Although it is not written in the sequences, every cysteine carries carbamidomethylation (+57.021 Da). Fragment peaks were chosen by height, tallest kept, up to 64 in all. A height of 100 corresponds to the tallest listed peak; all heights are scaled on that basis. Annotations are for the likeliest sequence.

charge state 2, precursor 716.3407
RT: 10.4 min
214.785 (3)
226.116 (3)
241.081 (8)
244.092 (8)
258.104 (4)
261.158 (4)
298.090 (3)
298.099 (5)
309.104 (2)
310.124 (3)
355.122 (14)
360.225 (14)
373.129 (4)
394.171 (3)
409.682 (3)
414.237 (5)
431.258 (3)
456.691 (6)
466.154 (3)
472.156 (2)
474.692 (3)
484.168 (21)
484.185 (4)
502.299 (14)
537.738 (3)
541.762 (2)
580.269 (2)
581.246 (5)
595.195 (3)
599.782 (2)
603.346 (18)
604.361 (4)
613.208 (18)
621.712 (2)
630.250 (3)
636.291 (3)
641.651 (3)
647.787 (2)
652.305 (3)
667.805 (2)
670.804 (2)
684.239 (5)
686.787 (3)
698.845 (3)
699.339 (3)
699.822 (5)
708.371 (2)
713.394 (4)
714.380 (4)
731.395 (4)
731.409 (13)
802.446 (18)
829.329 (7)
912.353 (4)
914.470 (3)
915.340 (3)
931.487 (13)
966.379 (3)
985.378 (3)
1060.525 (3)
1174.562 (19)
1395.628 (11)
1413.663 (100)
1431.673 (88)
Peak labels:
261.158: y2
360.225: y3
431.258: y4
502.299: y5
603.346: y6
731.409: y7
802.446: y8
931.487: y9
1060.525: y10
1174.562: y12
652.305: y13(2+)
258.104: b2
829.329: b8
414.237: y4-17
713.394: y7-18
714.380: y7-17
914.470: y9-17
241.081: b2-17
298.099: b3-17
355.122: b4-17
484.168: b5-17
613.208: b6-17
684.239: b7-17
912.353: b9-18
1431.673: prec
244.092: EGG internal
Possible sequences:
1) QEGGEEAQTAAVNK (confident, 99%)
Calculated mass: 1430.6638 Da
Error: +2.2 ppm
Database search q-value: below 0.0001
Protein: Multifunctional fusion protein (secF, Q57CH6)
Position in protein: 625-638
Protein's organism: Brucella abortus
Measured neutral mass: 1430.667 Da
Stretches of unproven order: N13-K14

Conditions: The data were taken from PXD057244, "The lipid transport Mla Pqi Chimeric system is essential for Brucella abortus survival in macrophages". The specimen is from Brucella abortus. Sample conditions: material: cell lysate; extract: Strep-tag affinity pull-down of MpcA (MagStrep XT beads). Enzyme: trypsin. MS used: timsTOF Pro.